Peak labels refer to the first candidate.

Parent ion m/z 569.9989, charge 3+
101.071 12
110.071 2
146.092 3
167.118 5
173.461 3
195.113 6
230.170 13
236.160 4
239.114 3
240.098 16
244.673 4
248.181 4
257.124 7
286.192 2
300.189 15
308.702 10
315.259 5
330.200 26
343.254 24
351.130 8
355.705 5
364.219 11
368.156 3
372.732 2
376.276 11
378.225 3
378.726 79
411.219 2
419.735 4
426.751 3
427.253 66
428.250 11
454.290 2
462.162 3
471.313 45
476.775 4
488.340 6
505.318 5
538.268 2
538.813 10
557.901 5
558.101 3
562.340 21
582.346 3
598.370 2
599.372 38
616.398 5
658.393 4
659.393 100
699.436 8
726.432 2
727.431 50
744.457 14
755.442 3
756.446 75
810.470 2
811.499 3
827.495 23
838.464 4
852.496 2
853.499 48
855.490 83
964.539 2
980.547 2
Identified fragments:
y1 +K[+229.1629] 376.276
y2 +E 505.318
y3 +G 562.340
y4 +P 659.393
y4²⁺ 330.200
y5 +P 756.446
y5²⁺ 378.726
y6 +P 853.499
y6²⁺ 427.253
b1 +[+229.1629]-I 343.254
b2 +Q 471.313
b3 +Q 599.372
b4 +Q 727.431
b5 +Q 855.490
y7-NH3 964.539
b2-NH3 454.290
b3-NH3 582.346
b5-NH3 838.464
a1 315.259
a4 699.436
a5 827.495
int PP-CO 167.118
int PP 195.113
int QQ 257.124
immonium Q 101.071
cleaved tag 230.170
Sequence: [+229.1629]-IQQQQPPPGEK[+229.1629]
Conf.: very strong, 99%
Modified residues: a TMT 6/10/11-plex tag on the N-terminus and a TMT 6/10/11-plex tag on K11; Formula: C70[13C]8H128N18[15N]2O22; Monoisotopic mass: 1706.9721 Da; Precursor mass error: +1.6 ppm; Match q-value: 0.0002; From protein: Valine--tRNA ligase (VARS1, P26640); Location: 253-263; Taxon: Homo sapiens; Precursor neutral mass: 1706.975 Da; Order not fixed by the main ion series: none

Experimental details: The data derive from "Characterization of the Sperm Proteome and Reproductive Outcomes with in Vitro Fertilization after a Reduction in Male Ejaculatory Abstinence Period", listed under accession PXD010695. This sample is of Homo sapiens origin. Recorded for this sample: material: sperm from semen; clinical group: normal. Enzyme used for proteolysis: trypsin. Spectra from Orbitrap Fusion, fragmentation method HCD.